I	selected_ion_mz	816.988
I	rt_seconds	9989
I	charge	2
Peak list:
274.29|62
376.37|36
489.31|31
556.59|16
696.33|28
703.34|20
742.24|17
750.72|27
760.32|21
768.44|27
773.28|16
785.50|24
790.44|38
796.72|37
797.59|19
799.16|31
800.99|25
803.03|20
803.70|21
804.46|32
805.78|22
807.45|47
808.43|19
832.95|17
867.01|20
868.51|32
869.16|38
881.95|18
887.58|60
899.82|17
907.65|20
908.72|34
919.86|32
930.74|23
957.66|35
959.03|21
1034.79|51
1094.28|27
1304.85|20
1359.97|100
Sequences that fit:
* [TMT6plex]-VLNFLAFPIDVR | 95%
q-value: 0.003
Labelled peaks: 1359.97 = b10, 274.29 = y2, 887.58 = b6, 1034.79 = b7, 930.74 = y8, 1304.85 = y11, 556.59 = b3

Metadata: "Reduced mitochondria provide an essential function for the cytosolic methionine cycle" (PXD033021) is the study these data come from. Biological source: Paratrimastix pyriformis. The proteins were cleaved with trypsin. Instrument used: Orbitrap Fusion. Fragmentation used: CID. Fragment tolerance: 0.5 m/z.